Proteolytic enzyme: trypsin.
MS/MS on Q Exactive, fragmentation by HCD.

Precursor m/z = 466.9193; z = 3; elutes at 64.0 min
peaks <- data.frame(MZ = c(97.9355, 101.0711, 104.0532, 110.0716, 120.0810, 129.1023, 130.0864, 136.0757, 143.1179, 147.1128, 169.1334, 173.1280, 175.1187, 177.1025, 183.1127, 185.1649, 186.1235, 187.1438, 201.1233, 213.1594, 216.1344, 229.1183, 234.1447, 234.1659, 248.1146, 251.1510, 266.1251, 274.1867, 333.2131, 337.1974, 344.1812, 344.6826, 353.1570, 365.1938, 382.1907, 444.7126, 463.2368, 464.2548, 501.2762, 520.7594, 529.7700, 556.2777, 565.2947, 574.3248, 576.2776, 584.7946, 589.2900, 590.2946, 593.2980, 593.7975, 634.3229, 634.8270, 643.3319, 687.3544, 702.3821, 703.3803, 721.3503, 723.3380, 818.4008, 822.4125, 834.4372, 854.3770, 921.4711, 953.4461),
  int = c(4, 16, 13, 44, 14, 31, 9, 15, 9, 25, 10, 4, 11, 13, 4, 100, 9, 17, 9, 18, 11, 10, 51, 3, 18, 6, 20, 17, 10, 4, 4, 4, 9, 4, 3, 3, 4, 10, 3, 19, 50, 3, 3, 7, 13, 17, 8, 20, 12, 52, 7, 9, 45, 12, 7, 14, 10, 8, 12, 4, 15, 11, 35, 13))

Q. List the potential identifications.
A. IVGAHSLQEMVSK [99%]

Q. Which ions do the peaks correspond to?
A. 101.0711 imm(Q); 104.0532 imm(M); 110.0716 imm(H); 129.1023 y1-H2O; 130.0864 y1-NH3; 147.1128 y1; 173.1280 internal SL-CO; 183.1127 internal SL-H2O; 185.1649 a2; 201.1233 internal SL; 213.1594 b2; 216.1344 y2-H2O; 234.1447 y2; 266.1251 internal GAH; 333.2131 y3; 353.1570 internal GAHS; 365.1938 internal VGAH; 464.2548 y4; 520.7594 y9-H2O 2+; 529.7700 y9 2+; 556.2777 y10-H2O 2+; 584.7946 y11-H2O 2+; 593.2980 y5; 593.7975 y11 2+; 634.3229 y12-H2O 2+; 634.8270 y12-H2O 2+ isotope; 643.3319 y12 2+; 721.3503 y6; 834.4372 y7; 921.4711 y8